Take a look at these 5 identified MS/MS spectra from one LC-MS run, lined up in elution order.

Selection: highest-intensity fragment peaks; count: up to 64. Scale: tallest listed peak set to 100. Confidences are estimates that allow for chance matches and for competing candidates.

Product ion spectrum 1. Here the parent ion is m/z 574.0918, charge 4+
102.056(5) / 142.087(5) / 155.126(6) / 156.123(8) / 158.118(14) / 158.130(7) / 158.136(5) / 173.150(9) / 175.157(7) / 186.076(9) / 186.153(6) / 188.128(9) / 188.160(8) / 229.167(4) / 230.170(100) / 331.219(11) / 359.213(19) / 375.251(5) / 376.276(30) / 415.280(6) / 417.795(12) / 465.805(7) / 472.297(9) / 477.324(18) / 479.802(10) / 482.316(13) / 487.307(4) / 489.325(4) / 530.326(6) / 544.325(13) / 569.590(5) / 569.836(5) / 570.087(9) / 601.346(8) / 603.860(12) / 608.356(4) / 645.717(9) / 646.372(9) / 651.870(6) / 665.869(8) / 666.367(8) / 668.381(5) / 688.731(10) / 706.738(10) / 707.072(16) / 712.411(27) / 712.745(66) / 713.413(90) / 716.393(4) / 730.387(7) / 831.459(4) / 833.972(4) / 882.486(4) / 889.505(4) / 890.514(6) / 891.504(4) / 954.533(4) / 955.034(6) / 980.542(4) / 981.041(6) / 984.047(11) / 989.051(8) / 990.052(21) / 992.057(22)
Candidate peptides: {"(+229.16)-ELK(+229.16)EENEEK(+229.16)TK(+229.16)": "99%"}
Protein match: Rho-associated protein kinase 2 (Rock2, P70336)
Fragment annotation:
102.056(5) <imm(E)> / 142.087(5) <unassigned> / 155.126(6) <unassigned> / 156.123(8) <unassigned> / 158.118(14) <unassigned> / 158.130(7) <unassigned> / 158.136(5) <unassigned> / 173.150(9) <unassigned> / 175.157(7) <unassigned> / 186.076(9) <unassigned> / 186.153(6) <unassigned> / 188.128(9) <unassigned> / 188.160(8) <unassigned> / 229.167(4) <unassigned> / 230.170(100) <tag ion> / 331.219(11) <a1> / 359.213(19) <b1> / 375.251(5) <unassigned> / 376.276(30) <y1> / 415.280(6) <b3++> / 417.795(12) <y3++> / 465.805(7) <unassigned> / 472.297(9) <b2> / 477.324(18) <y2> / 479.802(10) <b4++> / 482.316(13) <y4++> / 487.307(4) <unassigned> / 489.325(4) <unassigned> / 530.326(6) <unassigned> / 544.325(13) <b5++> / 569.590(5) <precursor-H2O++++> / 569.836(5) <precursor-NH3++++> / 570.087(9) <precursor-NH3++++ isotope> / 601.346(8) <b6++> / 603.860(12) <y6++> / 608.356(4) <unassigned> / 645.717(9) <y10+++> / 646.372(9) <unassigned> / 651.870(6) <unassigned> / 665.869(8) <b7++> / 666.367(8) <b7++ isotope> / 668.381(5) <y7++> / 688.731(10) <unassigned> / 706.738(10) <unassigned> / 707.072(16) <unassigned> / 712.411(27) <unassigned> / 712.745(66) <unassigned> / 713.413(90) <unassigned> / 716.393(4) <unassigned> / 730.387(7) <b8++> / 831.459(4) <unassigned> / 833.972(4) <unassigned> / 882.486(4) <unassigned> / 889.505(4) <unassigned> / 890.514(6) <unassigned> / 891.504(4) <unassigned> / 954.533(4) <unassigned> / 955.034(6) <unassigned> / 980.542(4) <unassigned> / 981.041(6) <unassigned> / 984.047(11) <unassigned> / 989.051(8) <unassigned> / 990.052(21) <unassigned> / 992.057(22) <unassigned>

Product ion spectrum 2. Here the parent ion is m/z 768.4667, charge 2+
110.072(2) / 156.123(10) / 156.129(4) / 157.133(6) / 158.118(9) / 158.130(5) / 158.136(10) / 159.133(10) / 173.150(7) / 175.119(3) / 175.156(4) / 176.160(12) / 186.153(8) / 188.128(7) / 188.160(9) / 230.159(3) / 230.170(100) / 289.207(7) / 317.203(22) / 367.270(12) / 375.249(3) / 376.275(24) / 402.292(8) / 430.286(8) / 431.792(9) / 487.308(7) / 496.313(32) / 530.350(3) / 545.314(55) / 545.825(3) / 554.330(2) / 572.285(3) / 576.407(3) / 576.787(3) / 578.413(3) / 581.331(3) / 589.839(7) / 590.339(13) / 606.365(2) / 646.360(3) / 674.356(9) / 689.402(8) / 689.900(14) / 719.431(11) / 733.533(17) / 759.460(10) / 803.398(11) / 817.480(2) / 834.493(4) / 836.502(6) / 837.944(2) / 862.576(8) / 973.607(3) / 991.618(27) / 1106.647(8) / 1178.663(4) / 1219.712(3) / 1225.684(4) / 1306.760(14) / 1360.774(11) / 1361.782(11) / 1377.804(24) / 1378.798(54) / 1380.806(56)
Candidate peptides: {"(+229.16)-SLDEEK(+229.16)K(+229.16)": "99%"}
Fragment annotation:
110.072(2) <unassigned> / 156.123(10) <unassigned> / 156.129(4) <unassigned> / 157.133(6) <unassigned> / 158.118(9) <unassigned> / 158.130(5) <unassigned> / 158.136(10) <unassigned> / 159.133(10) <unassigned> / 173.150(7) <unassigned> / 175.119(3) <unassigned> / 175.156(4) <unassigned> / 176.160(12) <unassigned> / 186.153(8) <unassigned> / 188.128(7) <unassigned> / 188.160(9) <unassigned> / 230.159(3) <unassigned> / 230.170(100) <tag ion> / 289.207(7) <a1> / 317.203(22) <b1> / 367.270(12) <unassigned> / 375.249(3) <unassigned> / 376.275(24) <y1> / 402.292(8) <a2> / 430.286(8) <b2> / 431.792(9) <unassigned> / 487.308(7) <y4-H2O++> / 496.313(32) <y4++> / 530.350(3) <unassigned> / 545.314(55) <b3> / 545.825(3) <unassigned> / 554.330(2) <unassigned> / 572.285(3) <unassigned> / 576.407(3) <unassigned> / 576.787(3) <unassigned> / 578.413(3) <unassigned> / 581.331(3) <unassigned> / 589.839(7) <unassigned> / 590.339(13) <unassigned> / 606.365(2) <unassigned> / 646.360(3) <a4> / 674.356(9) <b4> / 689.402(8) <unassigned> / 689.900(14) <unassigned> / 719.431(11) <unassigned> / 733.533(17) <y2> / 759.460(10) <precursor-H2O++> / 803.398(11) <b5> / 817.480(2) <unassigned> / 834.493(4) <unassigned> / 836.502(6) <unassigned> / 837.944(2) <unassigned> / 862.576(8) <y3> / 973.607(3) <y4-H2O> / 991.618(27) <y4> / 1106.647(8) <y5> / 1178.663(4) <unassigned> / 1219.712(3) <unassigned> / 1225.684(4) <unassigned> / 1306.760(14) <unassigned> / 1360.774(11) <unassigned> / 1361.782(11) <unassigned> / 1377.804(24) <unassigned> / 1378.798(54) <unassigned> / 1380.806(56) <unassigned>

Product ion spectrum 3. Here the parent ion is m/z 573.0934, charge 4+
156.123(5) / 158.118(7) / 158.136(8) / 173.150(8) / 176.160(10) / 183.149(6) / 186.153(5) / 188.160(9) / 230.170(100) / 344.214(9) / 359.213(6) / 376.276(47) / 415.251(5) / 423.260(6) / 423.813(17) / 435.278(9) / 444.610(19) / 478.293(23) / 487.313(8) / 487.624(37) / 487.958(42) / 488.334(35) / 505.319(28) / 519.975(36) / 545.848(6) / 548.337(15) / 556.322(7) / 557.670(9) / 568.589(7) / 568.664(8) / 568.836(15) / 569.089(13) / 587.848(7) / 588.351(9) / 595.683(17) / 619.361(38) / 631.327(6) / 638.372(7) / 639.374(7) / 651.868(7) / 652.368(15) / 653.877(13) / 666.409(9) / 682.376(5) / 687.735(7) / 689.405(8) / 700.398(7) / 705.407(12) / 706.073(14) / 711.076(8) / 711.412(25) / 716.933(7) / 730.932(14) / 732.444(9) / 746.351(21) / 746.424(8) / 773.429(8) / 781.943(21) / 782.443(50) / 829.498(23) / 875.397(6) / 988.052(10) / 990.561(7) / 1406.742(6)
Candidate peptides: {"(+229.16)-EK(+229.16)EK(+229.16)EEPLNEK(+229.16)": "99%"}
Protein match: Mitochondrial inner membrane m-AAA protease component AFG3L2 (Afg3l2, Q8JZQ2)
Fragment annotation:
156.123(5) <unassigned> / 158.118(7) <unassigned> / 158.136(8) <unassigned> / 173.150(8) <unassigned> / 176.160(10) <unassigned> / 183.149(6) <unassigned> / 186.153(5) <unassigned> / 188.160(9) <unassigned> / 230.170(100) <tag ion> / 344.214(9) <unassigned> / 359.213(6) <b1> / 376.276(47) <y1> / 415.251(5) <y5++> / 423.260(6) <b3++> / 423.813(17) <unassigned> / 435.278(9) <unassigned> / 444.610(19) <b5+++> / 478.293(23) <unassigned> / 487.313(8) <unassigned> / 487.624(37) <b6+++> / 487.958(42) <b6+++ isotope> / 488.334(35) <unassigned> / 505.319(28) <y2> / 519.975(36) <b7+++> / 545.848(6) <unassigned> / 548.337(15) <unassigned> / 556.322(7) <unassigned> / 557.670(9) <b8+++> / 568.589(7) <precursor-H2O++++> / 568.664(8) <unassigned> / 568.836(15) <precursor-NH3++++> / 569.089(13) <precursor-NH3++++ isotope> / 587.848(7) <unassigned> / 588.351(9) <unassigned> / 595.683(17) <b9+++> / 619.361(38) <y3> / 631.327(6) <unassigned> / 638.372(7) <unassigned> / 639.374(7) <unassigned> / 651.868(7) <unassigned> / 652.368(15) <unassigned> / 653.877(13) <unassigned> / 666.409(9) <b5++> / 682.376(5) <unassigned> / 687.735(7) <unassigned> / 689.405(8) <unassigned> / 700.398(7) <unassigned> / 705.407(12) <unassigned> / 706.073(14) <unassigned> / 711.076(8) <unassigned> / 711.412(25) <unassigned> / 716.933(7) <unassigned> / 730.932(14) <b6++> / 732.444(9) <y4> / 746.351(21) <unassigned> / 746.424(8) <unassigned> / 773.429(8) <unassigned> / 781.943(21) <unassigned> / 782.443(50) <unassigned> / 829.498(23) <y5> / 875.397(6) <unassigned> / 988.052(10) <unassigned> / 990.561(7) <unassigned> / 1406.742(6) <unassigned>

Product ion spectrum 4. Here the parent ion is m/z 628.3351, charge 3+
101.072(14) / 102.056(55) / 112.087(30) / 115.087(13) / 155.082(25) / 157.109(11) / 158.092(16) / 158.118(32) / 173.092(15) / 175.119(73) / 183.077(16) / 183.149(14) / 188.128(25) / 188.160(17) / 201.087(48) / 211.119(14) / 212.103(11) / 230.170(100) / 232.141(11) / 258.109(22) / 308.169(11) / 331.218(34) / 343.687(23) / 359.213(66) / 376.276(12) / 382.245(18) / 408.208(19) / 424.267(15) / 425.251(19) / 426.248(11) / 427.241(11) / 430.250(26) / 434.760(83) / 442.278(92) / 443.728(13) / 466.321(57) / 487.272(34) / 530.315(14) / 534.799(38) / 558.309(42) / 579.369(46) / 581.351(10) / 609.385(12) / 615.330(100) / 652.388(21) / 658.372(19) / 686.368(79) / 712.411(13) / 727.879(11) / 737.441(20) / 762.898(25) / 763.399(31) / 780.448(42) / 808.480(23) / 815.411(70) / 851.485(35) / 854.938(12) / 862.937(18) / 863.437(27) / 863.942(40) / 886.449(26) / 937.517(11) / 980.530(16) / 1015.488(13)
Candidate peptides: {"(+229.16)-EAGAGAEAEAGAARPLGR": "99%"}
Protein match: Nuclear protein localization protein 4 homolog (Nploc4, A0A991EQV5)
Fragment annotation:
101.072(14) <unassigned> / 102.056(55) <imm(E)> / 112.087(30) <imm(R-NH3)> / 115.087(13) <unassigned> / 155.082(25) <unassigned> / 157.109(11) <y1-H2O> / 158.092(16) <y1-NH3> / 158.118(32) <unassigned> / 173.092(15) <internal AE-CO> / 175.119(73) <y1> / 183.077(16) <internal AE-H2O> / 183.149(14) <unassigned> / 188.128(25) <unassigned> / 188.160(17) <unassigned> / 201.087(48) <internal AE> / 211.119(14) <unassigned> / 212.103(11) <unassigned> / 230.170(100) <tag ion> / 232.141(11) <y2> / 258.109(22) <internal GAE> / 308.169(11) <unassigned> / 331.218(34) <a1> / 343.687(23) <unassigned> / 359.213(66) <b1> / 376.276(12) <unassigned> / 382.245(18) <unassigned> / 408.208(19) <unassigned> / 424.267(15) <y4-H2O> / 425.251(19) <y4-NH3> / 426.248(11) <y9-NH3++> / 427.241(11) <unassigned> / 430.250(26) <b2> / 434.760(83) <y9++> / 442.278(92) <y4> / 443.728(13) <unassigned> / 466.321(57) <unassigned> / 487.272(34) <b3> / 530.315(14) <a4> / 534.799(38) <y11++> / 558.309(42) <b4> / 579.369(46) <unassigned> / 581.351(10) <y5-NH3> / 609.385(12) <unassigned> / 615.330(100) <b5> / 652.388(21) <y6-NH3> / 658.372(19) <a6> / 686.368(79) <b6> / 712.411(13) <unassigned> / 727.879(11) <unassigned> / 737.441(20) <unassigned> / 762.898(25) <y17++> / 763.399(31) <y17++ isotope> / 780.448(42) <y8-NH3> / 808.480(23) <unassigned> / 815.411(70) <b7> / 851.485(35) <y9-NH3> / 854.938(12) <b17++> / 862.937(18) <unassigned> / 863.437(27) <unassigned> / 863.942(40) <unassigned> / 886.449(26) <b8> / 937.517(11) <unassigned> / 980.530(16) <y10-NH3> / 1015.488(13) <b9>

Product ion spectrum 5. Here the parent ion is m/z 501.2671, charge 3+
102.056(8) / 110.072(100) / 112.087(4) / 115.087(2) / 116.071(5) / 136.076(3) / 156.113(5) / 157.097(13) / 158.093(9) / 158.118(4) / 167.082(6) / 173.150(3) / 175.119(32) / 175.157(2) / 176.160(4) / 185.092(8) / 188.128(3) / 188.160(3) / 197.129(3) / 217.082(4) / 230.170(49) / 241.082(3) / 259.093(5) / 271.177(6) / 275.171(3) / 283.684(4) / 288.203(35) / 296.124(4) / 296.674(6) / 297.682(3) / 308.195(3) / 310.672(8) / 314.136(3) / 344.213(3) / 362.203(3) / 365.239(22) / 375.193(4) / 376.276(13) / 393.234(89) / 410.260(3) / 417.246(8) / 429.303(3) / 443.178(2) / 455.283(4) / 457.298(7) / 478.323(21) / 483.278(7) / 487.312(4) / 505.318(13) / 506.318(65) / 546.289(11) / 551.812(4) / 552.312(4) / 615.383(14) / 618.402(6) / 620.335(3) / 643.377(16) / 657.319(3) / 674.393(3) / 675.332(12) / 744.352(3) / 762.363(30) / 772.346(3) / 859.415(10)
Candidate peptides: {"(+229.16)-YIHPSEEELR": "99%"}
Protein match: Transmembrane protein 161A (Tmem161a, Q8VCA6)
Fragment annotation:
102.056(8) <imm(E)> / 110.072(100) <imm(H)> / 112.087(4) <imm(R-NH3)> / 115.087(2) <unassigned> / 116.071(5) <unassigned> / 136.076(3) <imm(Y)> / 156.113(5) <unassigned> / 157.097(13) <internal PS-CO> / 158.093(9) <y1-NH3> / 158.118(4) <unassigned> / 167.082(6) <internal PS-H2O> / 173.150(3) <unassigned> / 175.119(32) <y1> / 175.157(2) <unassigned> / 176.160(4) <unassigned> / 185.092(8) <internal PS> / 188.128(3) <unassigned> / 188.160(3) <unassigned> / 197.129(3) <unassigned> / 217.082(4) <internal SE> / 230.170(49) <tag ion> / 241.082(3) <internal EE-H2O> / 259.093(5) <internal EE> / 271.177(6) <y2-NH3> / 275.171(3) <unassigned> / 283.684(4) <unassigned> / 288.203(35) <y2> / 296.124(4) <internal PSE-H2O> / 296.674(6) <unassigned> / 297.682(3) <unassigned> / 308.195(3) <unassigned> / 310.672(8) <unassigned> / 314.136(3) <internal PSE> / 344.213(3) <unassigned> / 362.203(3) <unassigned> / 365.239(22) <a1> / 375.193(4) <unassigned> / 376.276(13) <unassigned> / 393.234(89) <b1> / 410.260(3) <unassigned> / 417.246(8) <y3> / 429.303(3) <unassigned> / 443.178(2) <internal PSEE> / 455.283(4) <unassigned> / 457.298(7) <unassigned> / 478.323(21) <a2> / 483.278(7) <unassigned> / 487.312(4) <unassigned> / 505.318(13) <unassigned> / 506.318(65) <b2> / 546.289(11) <y4> / 551.812(4) <unassigned> / 552.312(4) <unassigned> / 615.383(14) <a3> / 618.402(6) <unassigned> / 620.335(3) <unassigned> / 643.377(16) <b3> / 657.319(3) <y5-H2O> / 674.393(3) <unassigned> / 675.332(12) <y5> / 744.352(3) <y6-H2O> / 762.363(30) <y6> / 772.346(3) <unassigned> / 859.415(10) <y7>

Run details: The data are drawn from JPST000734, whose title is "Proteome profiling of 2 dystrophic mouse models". The material is from Mus musculus. The sample was digested using trypsin. Instrument: Q Exactive, HCD.